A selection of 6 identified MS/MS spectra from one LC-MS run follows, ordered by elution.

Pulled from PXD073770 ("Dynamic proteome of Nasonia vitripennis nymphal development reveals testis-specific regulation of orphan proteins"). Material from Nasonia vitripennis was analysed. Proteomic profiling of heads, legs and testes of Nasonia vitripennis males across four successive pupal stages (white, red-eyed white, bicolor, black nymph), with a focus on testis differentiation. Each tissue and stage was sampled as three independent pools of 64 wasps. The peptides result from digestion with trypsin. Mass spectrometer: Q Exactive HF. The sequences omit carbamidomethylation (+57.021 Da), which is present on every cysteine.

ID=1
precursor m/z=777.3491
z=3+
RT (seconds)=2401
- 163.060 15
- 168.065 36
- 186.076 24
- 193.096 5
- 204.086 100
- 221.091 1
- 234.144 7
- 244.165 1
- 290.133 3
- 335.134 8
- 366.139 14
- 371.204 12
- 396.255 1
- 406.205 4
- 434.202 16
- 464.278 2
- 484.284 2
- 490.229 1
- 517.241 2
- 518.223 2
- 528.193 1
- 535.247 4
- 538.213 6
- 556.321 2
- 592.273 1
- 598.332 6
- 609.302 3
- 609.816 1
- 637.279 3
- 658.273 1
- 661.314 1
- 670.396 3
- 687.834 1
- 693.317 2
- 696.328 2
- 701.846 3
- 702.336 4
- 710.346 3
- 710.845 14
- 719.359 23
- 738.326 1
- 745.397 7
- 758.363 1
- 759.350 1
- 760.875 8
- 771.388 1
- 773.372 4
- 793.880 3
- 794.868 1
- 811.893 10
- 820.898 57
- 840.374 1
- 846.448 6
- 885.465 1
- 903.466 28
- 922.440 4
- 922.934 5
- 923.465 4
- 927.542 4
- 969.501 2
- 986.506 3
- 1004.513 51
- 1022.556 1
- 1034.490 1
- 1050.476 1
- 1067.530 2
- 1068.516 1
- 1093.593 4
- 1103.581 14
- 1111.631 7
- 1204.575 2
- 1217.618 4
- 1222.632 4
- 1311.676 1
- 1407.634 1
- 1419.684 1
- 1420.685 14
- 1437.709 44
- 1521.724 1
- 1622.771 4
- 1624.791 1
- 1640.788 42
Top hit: GYN[Glycan:HexNAc2Hex3]VTGTFNIHSK, 90%
Cleavages seen: 10 of 12; Species: Nasonia vitripennis; Observed mass: 2329.025 Da
Ions assigned:
| m/z | ion |
|---|---|
| 204.086 | oxonium HexNAc |
| 820.898 | Y1 2+ |
| 1004.513 | y9 |
| 1437.709 | Y0 |
| 1640.788 | Y1 |
| 168.065 | oxonium HexNAc-2H2O |
| 903.466 | y8 |
| 186.076 | oxonium HexNAc-H2O |
| 719.359 | Y0 2+ |
| 434.202 | b4 |
| 366.139 | oxonium HexHexNAc |
| 1103.581 | y10 |
| 371.204 | y3 |
| 335.134 | b3 |
| 745.397 | y6 |
| 234.144 | y2 |
| 598.332 | y5 |
| 846.448 | y7 |
| 922.934 | Y2 2+ M+1 |
| 193.096 | a2 |
| 1217.618 | y11 |
| 922.440 | Y2 2+ |
| 406.205 | a4 |
| 535.247 | b5 |
| 986.506 | y9-H2O |
| 1204.575 | b11 |
| 518.223 | b5-NH3 |
| 1067.530 | b10 |
| 484.284 | y4 |
| 517.241 | b5-H2O |
| 693.317 | b7 |
| 885.465 | y8-H2O |
| 840.374 | b8 |
| 221.091 | b2 |
| 1050.476 | b10-NH3 |
| 528.193 | oxonium Hex2HexNAc |
| 592.273 | b6 |

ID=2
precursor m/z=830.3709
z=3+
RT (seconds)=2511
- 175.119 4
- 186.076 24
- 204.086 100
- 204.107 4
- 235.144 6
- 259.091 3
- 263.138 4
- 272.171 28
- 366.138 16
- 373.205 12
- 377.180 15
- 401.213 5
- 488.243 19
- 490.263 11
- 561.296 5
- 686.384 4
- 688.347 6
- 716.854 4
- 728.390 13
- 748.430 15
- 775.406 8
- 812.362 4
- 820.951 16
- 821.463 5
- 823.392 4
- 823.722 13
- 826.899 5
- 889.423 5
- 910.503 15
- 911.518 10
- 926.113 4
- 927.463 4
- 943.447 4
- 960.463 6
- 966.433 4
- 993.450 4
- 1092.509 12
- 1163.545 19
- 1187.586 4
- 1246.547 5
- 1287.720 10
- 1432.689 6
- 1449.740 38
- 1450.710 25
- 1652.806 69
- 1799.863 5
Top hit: VYNIANSSISEPR with an N-glycan of about 1038 Da, composition not settled, taking the precursor as the M+1 isotope peak, 90%
Observed mass: 2488.091 Da
Ions assigned:
| m/z | ion |
|---|---|
| 204.086 | oxonium HexNAc |
| 1652.806 | Y1 |
| 1449.740 | Y0 |
| 272.171 | y2 |
| 186.076 | oxonium HexNAc-H2O |
| 488.243 | y4 |
| 366.138 | oxonium HexHexNAc |
| 377.180 | b3 |
| 490.263 | b4 |
| 775.406 | y7 |
| 235.144 | a2 |
| 960.463 | y9 |
| 561.296 | b5 |
| 889.423 | y8 |
| 826.899 | Y1 2+ |
| 401.213 | y3 |
| 263.138 | b2 |
| 943.447 | y9-NH3 |
| 1187.586 | y11 |
| 175.119 | y1 |

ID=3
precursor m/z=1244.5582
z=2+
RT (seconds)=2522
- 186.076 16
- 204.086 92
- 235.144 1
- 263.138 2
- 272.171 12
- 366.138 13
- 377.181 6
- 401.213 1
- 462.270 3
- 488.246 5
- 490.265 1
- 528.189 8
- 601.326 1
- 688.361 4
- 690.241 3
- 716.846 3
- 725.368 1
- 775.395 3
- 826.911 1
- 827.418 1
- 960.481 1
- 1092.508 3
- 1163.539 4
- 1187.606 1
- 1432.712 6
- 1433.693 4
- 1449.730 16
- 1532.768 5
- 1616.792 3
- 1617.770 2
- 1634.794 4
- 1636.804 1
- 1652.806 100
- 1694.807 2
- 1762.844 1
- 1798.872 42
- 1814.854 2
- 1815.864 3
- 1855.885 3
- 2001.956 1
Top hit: VYNIAN[Glycan:HexNAc2Hex3Fuc1]SSISEPR, 90%
Cleavages seen: 9 of 12; Species: Nasonia vitripennis; Observed mass: 2487.102 Da
Ions assigned:
| m/z | ion |
|---|---|
| 1652.806 | Y1 |
| 204.086 | oxonium HexNAc |
| 1798.872 | Y1+Fuc |
| 186.076 | oxonium HexNAc-H2O |
| 1449.730 | Y0 |
| 366.138 | oxonium HexHexNAc |
| 272.171 | y2 |
| 528.189 | oxonium Hex2HexNAc |
| 377.181 | b3 |
| 488.246 | y4 |
| 688.361 | y6 |
| 462.270 | a4 |
| 1855.885 | Y2 |
| 775.395 | y7 |
| 263.138 | b2 |
| 827.418 | Y1 2+ M+1 |
| 601.326 | y5 |
| 1187.606 | y11 |
| 401.213 | y3 |
| 2001.956 | Y2+Fuc |
| 490.265 | b4 |
| 826.911 | Y1 2+ |
| 725.368 | Y0 2+ |
| 960.481 | y9 |
| 235.144 | a2 |

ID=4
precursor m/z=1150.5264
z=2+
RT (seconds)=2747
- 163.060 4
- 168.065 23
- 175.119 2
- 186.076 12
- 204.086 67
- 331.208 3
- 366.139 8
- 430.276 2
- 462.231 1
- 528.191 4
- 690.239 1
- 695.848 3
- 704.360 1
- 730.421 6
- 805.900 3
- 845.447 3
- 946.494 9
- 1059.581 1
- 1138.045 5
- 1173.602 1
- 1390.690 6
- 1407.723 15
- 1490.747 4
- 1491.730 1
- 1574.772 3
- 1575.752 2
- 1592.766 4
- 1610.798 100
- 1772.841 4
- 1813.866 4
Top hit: YAN[Glycan:HexNAc2Hex3]LTDNSVVGVR, 90%
Cleavages seen: 7 of 12; Species: Nasonia vitripennis; Observed mass: 2299.038 Da
Ions assigned:
| m/z | ion |
|---|---|
| 1610.798 | Y1 |
| 204.086 | oxonium HexNAc |
| 168.065 | oxonium HexNAc-2H2O |
| 1407.723 | Y0 |
| 186.076 | oxonium HexNAc-H2O |
| 946.494 | y9 |
| 366.139 | oxonium HexHexNAc |
| 730.421 | y7 |
| 1813.866 | Y2 |
| 528.191 | oxonium Hex2HexNAc |
| 845.447 | y8 |
| 331.208 | y3 |
| 805.900 | Y1 2+ |
| 430.276 | y4 |
| 175.119 | y1 |
| 704.360 | Y0 2+ |
| 462.231 | b4 |
| 1059.581 | y10 |

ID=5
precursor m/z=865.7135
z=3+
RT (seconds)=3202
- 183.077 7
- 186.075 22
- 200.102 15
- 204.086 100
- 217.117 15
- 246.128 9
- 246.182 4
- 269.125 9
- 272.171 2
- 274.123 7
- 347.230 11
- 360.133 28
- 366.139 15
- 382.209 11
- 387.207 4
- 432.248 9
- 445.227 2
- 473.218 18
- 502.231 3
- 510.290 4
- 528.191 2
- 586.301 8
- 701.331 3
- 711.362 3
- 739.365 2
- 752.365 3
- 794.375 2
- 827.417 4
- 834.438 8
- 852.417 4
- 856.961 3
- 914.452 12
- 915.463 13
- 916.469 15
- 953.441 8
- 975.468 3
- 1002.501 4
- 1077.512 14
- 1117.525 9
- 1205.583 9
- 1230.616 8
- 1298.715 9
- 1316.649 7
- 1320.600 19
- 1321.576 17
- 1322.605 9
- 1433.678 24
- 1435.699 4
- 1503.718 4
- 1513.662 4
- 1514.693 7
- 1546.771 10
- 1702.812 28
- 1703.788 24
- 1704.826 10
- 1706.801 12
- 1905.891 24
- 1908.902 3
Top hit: AQCIIDQYSN[Glycan:HexNAc2Hex3]YTVK, 90%
Cleavages seen: 9 of 13; Species: Nasonia vitripennis; Observed mass: 2594.119 Da
Ions assigned:
| m/z | ion |
|---|---|
| 204.086 | oxonium HexNAc |
| 360.133 | b3 |
| 1702.812 | Y0 |
| 1905.891 | Y1 |
| 186.075 | oxonium HexNAc-H2O |
| 473.218 | b4 |
| 366.139 | oxonium HexHexNAc |
| 200.102 | b2 |
| 347.230 | y3 |
| 1117.525 | y9 |
| 246.128 | int(CI-CO) |
| 1230.616 | y10 |
| 586.301 | b5 |
| 953.441 | Y1 2+ |
| 274.123 | int(CI) |
| 183.077 | b2-NH3 |
| 510.290 | y4 |
| 246.182 | y2 |
| 1503.718 | y12 |
| 387.207 | int(CII) |
| 1002.501 | y8 |
| 701.331 | b6 |
| 502.231 | int(CIID) |
| 752.365 | y12 2+ |
| 711.362 | y6 |
| 528.191 | oxonium Hex2HexNAc |

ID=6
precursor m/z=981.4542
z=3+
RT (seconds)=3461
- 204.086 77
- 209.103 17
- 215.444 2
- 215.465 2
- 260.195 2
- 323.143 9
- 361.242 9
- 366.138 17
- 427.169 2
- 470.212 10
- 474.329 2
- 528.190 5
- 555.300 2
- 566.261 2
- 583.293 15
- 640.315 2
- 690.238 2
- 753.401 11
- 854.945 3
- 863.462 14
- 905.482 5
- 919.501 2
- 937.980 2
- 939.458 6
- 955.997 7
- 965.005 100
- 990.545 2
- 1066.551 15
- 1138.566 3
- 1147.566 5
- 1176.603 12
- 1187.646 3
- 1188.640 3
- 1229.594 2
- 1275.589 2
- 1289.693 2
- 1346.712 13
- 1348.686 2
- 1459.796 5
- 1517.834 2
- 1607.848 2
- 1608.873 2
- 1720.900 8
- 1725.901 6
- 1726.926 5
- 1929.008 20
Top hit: AHNFLGLGEAQN[Glycan:HexNAc2Hex5]ITIK, 90%
Cleavages seen: 11 of 15; Observed mass: 2941.341 Da
Ions assigned:
| m/z | ion |
|---|---|
| 965.005 | Y1 2+ |
| 204.086 | oxonium HexNAc |
| 1929.008 | Y1 |
| 366.138 | oxonium HexHexNAc |
| 209.103 | b2 |
| 583.293 | b5 |
| 1066.551 | Y2 2+ |
| 863.462 | Y0 2+ |
| 753.401 | b7 |
| 470.212 | b4 |
| 323.143 | b3 |
| 361.242 | y3 |
| 939.458 | b9 |
| 1725.901 | Y0 |
| 528.190 | oxonium Hex2HexNAc |
| 1147.566 | Y3 2+ |
| 1138.566 | b11 |
| 260.195 | y2 |
| 474.329 | y4 |
| 555.300 | a5 |
| 1517.834 | y14 |
| 640.315 | b6 |